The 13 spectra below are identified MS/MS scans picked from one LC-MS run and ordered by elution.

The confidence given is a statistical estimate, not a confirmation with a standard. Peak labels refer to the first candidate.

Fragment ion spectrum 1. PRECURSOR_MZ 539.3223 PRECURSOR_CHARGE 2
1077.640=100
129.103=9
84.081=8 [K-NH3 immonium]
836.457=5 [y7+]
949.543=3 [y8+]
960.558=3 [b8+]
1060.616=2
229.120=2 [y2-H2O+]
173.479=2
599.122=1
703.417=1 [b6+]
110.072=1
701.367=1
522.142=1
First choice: KLFKEGKEV
Confidence: very likely
Molecular formula: C50H84N12O14 | Calculated mass: 1076.6230 Da

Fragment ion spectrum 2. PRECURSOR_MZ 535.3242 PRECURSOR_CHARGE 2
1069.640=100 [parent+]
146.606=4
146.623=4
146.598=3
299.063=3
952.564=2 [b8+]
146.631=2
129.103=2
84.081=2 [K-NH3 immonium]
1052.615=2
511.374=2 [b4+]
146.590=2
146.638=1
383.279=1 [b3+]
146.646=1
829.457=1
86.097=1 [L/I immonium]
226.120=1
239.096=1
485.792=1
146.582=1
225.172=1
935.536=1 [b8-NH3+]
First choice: RILKSPQEV
Confidence: very likely
Molecular formula: C47H84N14O14 | Calculated mass: 1068.6291 Da

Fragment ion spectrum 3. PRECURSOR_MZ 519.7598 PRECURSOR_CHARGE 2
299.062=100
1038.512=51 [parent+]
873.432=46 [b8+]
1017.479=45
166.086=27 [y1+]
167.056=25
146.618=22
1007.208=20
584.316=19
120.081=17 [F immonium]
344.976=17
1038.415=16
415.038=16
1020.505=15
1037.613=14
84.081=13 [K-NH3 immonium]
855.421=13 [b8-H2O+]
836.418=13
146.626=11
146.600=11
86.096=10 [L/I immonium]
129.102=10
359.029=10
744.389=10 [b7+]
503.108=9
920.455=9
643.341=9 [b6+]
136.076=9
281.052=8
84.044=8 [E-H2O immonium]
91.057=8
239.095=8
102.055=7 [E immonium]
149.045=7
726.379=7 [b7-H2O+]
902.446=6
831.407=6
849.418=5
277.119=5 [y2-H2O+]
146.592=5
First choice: KIDASQTEF
Confidence: very likely
Molecular formula: C45H71N11O17 | Calculated mass: 1037.5029 Da

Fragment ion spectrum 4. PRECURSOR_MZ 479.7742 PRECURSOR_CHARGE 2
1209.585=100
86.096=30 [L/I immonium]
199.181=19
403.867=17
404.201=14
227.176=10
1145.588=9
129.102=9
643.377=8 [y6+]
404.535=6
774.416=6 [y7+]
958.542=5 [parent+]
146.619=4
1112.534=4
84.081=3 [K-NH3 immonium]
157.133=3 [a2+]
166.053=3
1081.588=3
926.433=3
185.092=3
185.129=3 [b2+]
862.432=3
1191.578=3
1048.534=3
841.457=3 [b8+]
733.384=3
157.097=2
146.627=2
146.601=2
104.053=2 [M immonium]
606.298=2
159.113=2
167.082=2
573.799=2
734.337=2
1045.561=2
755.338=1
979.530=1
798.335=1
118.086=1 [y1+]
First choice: ALMPKQATV
Confidence: very likely
Molecular formula: C42H75N11O12S | Calculated mass: 957.5317 Da

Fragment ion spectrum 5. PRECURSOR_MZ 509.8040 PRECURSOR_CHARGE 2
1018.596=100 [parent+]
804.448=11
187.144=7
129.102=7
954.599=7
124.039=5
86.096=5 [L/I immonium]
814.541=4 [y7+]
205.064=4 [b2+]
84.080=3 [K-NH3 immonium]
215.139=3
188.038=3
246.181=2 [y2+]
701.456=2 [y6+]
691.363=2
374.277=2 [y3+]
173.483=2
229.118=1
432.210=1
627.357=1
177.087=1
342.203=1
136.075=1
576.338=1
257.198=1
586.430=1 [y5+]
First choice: GM(+15.99)LDLVKKV
Confidence: very likely
Molecular formula: C45H83N11O13S | Calculated mass: 1017.5893 Da

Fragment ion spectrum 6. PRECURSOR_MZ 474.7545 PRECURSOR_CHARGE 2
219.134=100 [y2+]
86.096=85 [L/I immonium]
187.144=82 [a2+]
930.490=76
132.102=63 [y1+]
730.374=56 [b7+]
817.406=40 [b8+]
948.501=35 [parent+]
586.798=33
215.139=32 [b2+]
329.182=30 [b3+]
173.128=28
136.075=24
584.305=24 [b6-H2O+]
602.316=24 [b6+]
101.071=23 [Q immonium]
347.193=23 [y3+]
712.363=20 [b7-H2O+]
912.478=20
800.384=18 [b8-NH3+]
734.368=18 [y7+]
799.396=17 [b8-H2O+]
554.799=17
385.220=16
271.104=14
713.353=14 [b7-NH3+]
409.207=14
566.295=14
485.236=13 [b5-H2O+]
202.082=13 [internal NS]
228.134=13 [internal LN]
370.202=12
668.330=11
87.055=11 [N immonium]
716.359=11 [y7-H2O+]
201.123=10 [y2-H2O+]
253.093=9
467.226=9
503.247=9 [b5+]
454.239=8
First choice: TLNSSVQSI
Confidence: near certain
Molecular formula: C39H69N11O16 | Calculated mass: 947.4924 Da

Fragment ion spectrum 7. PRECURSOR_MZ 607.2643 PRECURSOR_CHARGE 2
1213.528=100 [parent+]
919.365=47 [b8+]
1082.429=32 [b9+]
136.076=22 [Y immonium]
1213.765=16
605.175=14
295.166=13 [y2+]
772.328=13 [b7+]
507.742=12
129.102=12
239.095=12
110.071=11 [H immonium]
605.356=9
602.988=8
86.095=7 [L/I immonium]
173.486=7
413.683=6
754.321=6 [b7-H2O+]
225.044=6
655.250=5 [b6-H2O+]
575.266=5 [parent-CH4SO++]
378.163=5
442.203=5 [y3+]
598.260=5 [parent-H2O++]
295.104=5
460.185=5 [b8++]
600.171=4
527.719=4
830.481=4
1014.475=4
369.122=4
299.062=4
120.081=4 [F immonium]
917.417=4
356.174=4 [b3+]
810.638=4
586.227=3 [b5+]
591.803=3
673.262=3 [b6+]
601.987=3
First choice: FAHDDSVM(+15.99)YL
Confidence: near certain
Molecular formula: C54H76N12O18S | Calculated mass: 1212.5121 Da

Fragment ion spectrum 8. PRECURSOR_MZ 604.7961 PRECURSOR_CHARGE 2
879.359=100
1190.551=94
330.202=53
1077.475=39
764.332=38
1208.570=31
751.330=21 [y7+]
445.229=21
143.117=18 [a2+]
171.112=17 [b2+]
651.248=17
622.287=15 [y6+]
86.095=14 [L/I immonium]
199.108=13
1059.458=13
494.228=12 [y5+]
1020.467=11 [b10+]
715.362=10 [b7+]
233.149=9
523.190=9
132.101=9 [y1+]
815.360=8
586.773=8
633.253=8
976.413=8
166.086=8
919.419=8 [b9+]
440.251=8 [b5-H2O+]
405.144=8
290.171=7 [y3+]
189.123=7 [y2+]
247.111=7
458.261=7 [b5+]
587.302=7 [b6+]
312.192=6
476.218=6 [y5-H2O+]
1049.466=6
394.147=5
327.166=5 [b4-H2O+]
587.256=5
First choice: GISSIEQGM(+15.99)TGL
Confidence: near certain
Molecular formula: C49H85N13O20S | Calculated mass: 1207.5755 Da

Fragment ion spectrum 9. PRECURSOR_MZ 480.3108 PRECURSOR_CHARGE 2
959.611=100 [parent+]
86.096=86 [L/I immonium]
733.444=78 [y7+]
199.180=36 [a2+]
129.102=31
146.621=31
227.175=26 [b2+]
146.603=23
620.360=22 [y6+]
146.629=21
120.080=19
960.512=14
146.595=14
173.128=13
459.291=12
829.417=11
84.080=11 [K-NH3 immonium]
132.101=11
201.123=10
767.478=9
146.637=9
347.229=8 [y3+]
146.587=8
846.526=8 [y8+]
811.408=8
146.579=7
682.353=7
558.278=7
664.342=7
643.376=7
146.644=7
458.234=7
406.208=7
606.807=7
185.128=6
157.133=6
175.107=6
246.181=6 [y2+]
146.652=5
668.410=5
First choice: LLLSSVTKV
Confidence: near certain
Molecular formula: C44H82N10O13 | Calculated mass: 958.6063 Da

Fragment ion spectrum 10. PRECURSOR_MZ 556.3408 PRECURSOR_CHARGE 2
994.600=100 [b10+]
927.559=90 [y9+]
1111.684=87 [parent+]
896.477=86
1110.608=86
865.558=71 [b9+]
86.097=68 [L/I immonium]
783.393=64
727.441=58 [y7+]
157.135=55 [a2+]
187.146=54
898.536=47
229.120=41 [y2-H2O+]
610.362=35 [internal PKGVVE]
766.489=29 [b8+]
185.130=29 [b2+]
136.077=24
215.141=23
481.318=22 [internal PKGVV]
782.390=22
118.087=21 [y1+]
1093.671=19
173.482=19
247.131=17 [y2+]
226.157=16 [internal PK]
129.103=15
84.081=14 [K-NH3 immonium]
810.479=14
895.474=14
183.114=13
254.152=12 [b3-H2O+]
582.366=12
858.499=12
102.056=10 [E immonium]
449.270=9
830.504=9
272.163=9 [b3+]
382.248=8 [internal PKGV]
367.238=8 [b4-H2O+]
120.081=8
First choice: AISLPKGVVEV
Confidence: near certain
Molecular formula: C51H90N12O15 | Calculated mass: 1110.6649 Da

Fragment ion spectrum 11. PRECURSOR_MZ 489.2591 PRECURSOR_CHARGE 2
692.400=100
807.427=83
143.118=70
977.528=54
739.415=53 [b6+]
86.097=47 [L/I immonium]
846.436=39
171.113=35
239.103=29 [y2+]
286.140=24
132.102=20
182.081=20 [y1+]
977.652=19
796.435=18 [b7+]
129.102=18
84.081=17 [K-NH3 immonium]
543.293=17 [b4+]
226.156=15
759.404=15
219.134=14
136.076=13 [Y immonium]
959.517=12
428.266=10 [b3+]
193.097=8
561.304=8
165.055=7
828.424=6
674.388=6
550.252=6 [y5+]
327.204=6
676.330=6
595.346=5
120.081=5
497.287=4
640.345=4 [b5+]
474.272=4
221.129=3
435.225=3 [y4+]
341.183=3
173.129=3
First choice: KLWDPVGY
Confidence: near certain
Molecular formula: C48H68N10O12 | Calculated mass: 976.5018 Da

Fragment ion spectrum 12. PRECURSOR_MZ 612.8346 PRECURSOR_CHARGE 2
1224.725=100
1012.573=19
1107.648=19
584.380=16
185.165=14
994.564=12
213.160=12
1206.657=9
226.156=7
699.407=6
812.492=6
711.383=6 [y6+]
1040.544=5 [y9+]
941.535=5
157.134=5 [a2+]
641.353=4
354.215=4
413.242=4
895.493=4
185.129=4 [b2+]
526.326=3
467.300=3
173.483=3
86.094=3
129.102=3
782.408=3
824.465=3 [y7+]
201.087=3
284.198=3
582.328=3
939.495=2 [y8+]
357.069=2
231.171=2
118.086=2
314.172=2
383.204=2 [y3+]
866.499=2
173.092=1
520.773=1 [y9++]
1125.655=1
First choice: ALTDITNLNHL
Confidence: very likely
Molecular formula: C53H89N15O18 | Calculated mass: 1223.6510 Da
Another precursor seems to contribute: VLAEIDPKQLV, 2+, precursor 612.86. Ions: y1+ 118.086, b2+ 213.160, y2+ 231.171, b3+ 284.198, b4+ 413.242, b5+ 526.326, y5+ 584.380, b6+ 641.353, y6+ 699.407, y7+ 812.492, b8+ 866.499, y8+ 941.535, b9+ 994.564, y9+ 1012.573, b10+ 1107.648, y10+ 1125.655

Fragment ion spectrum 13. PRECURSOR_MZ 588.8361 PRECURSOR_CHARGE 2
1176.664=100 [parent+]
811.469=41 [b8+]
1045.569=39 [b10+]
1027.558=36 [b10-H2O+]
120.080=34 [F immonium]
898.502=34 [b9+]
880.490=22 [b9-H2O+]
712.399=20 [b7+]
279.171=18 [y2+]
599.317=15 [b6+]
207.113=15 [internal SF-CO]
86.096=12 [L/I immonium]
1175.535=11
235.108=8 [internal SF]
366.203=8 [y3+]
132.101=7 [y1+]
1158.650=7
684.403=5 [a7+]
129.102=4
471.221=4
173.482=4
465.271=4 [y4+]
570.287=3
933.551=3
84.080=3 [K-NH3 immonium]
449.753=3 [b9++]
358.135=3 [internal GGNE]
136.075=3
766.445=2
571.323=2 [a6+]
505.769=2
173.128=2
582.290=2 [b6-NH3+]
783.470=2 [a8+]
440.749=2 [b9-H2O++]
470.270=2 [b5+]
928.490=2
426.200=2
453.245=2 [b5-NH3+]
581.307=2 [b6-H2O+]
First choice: KLGGNEIVSFL
Confidence: near certain
Molecular formula: C54H89N13O16 | Calculated mass: 1175.6550 Da

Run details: Derived from Homo sapiens. Sample conditions: run type: fraction series; strain: SK-N-MC expressing HLA-A*02:01; material: cells; health: Ewing sarcoma; treatment: untreated; extract: HLA class I peptides (bb7.2 immunoprecipitation); fraction: 4. The workflow contained no protease digestion step. Mass spectrometer used: Orbitrap Fusion.